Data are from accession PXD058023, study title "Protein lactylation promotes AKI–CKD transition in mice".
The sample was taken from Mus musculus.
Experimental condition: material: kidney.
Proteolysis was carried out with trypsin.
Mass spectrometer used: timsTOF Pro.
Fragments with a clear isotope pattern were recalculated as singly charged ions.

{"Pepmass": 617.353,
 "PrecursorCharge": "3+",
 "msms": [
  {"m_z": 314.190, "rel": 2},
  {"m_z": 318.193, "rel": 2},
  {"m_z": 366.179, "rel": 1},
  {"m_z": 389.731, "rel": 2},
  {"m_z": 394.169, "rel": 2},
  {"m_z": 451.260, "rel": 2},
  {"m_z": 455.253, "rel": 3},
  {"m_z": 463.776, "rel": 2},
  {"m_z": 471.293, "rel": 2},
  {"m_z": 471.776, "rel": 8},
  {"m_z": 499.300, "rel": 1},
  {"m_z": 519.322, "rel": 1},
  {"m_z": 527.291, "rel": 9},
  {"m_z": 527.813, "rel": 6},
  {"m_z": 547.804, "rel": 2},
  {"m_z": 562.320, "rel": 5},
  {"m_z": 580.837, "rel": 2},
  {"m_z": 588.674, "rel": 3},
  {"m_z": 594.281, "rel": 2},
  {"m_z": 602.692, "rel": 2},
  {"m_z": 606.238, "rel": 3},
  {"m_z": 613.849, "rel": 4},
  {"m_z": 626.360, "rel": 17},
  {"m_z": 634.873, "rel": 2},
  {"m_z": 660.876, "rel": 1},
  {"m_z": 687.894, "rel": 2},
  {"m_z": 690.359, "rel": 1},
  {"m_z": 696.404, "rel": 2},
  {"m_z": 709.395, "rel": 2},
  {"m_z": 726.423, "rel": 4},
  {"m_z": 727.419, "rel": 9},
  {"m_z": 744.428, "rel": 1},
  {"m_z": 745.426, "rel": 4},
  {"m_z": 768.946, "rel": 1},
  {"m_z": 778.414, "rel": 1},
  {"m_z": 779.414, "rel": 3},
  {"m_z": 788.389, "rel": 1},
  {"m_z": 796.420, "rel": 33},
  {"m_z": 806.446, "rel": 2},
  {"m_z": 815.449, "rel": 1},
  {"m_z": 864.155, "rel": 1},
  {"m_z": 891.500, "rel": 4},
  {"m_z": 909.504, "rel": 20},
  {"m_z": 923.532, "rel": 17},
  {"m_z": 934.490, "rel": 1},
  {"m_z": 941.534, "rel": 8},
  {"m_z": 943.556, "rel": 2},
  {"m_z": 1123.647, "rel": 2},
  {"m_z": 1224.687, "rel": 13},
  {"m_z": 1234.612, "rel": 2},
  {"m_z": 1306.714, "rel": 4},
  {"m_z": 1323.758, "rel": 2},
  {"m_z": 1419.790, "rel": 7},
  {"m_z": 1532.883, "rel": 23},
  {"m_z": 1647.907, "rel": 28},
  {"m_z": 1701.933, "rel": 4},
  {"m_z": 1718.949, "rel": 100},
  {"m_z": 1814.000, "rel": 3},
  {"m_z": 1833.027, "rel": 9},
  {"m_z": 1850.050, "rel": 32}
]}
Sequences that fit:
* RQELVTK[hydroxyisobutyryl]IDHILDAL (prob. 90%)
Mods: hydroxyisobutyrylation on K7 | Molecular formula: C82H140N22O26 | Share of listed intensity explained: 81% | Backbone bonds with an ion: 10 of 14 | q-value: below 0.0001 | Source protein: Dolichyl-diphosphooligosaccharide--protein glycosyltransferase subunit 1 (Rpn1, Q91YQ5) | Location: 594-608 | Observed mass: 1849.037 Da | Residues whose order the peaks leave open: R1-L4, D9-H10
Peak labels:
796.420,y7
909.504,y8
455.253,y8++
1123.647,y9
562.320,y9++
1224.687,y10
1323.758,y11
527.291,b4
626.360,b5
727.419,b6
941.534,b7
527.813,b8++
1306.714,b10
1419.790,b11
1532.883,b12
1647.907,b13
1718.949,b14
778.414,y7-H2O
891.500,y8-H2O
709.395,b6-H2O
923.532,b7-H2O
815.449,b13-H2O++
1701.933,b14-NH3
499.300,a4
1850.050,parent
366.179,int(IDH)